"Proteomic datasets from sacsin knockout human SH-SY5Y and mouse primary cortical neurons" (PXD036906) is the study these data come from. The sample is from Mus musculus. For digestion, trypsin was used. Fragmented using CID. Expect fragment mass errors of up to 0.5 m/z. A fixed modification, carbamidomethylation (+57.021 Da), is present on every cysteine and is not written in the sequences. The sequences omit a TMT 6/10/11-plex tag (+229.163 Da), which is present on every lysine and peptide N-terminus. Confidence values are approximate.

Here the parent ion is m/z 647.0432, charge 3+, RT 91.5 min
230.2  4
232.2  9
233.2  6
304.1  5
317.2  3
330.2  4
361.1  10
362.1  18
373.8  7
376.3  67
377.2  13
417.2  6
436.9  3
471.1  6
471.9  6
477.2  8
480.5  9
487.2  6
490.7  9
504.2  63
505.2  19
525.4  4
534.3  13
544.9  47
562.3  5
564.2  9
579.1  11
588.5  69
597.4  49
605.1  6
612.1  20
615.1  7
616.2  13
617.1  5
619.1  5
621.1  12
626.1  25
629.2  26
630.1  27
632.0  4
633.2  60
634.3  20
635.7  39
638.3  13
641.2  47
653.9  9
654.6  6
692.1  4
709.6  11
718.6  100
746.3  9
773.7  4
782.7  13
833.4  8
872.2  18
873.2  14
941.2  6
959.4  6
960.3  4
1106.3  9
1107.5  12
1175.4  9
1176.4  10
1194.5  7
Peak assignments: y3^2 = 317.2; y4^2 = 373.8; y1 = 376.3; y1 13C = 377.2; y5^2 = 417.2; b6^2 = 436.9; b7-18^2 = 471.1; b7^2 = 480.5; y2-17 = 487.2; y6^2 = 490.7; y2 = 504.2; y2 13C = 505.2; y7^2 = 534.3; b8-18^2 = 544.9; b9-18^2 = 588.5; b9^2 = 597.4; y3-18 = 615.1; y3-17 = 616.2; y3-17 13C = 617.1; y3 = 633.2; parent-18^3 = 641.2; b10^2 = 653.9; b11^2 = 718.6; y4 = 746.3; b12^2 = 782.7; y5 = 833.4; b6 = 872.2; b7 = 959.4; b7 13C = 960.3; b8 = 1106.3
Candidate: LLDTSISFSLEQK (prob. 0.99)
PTMs: only the fixed ones
Molecular formula: C82[13C]8H149N17[15N]2O27
Theoretical neutral mass: 1938.1079 Da
Error: -0.1 ppm
Intensity explained: 65%
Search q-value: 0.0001
Stretches of unproven order: L1-I6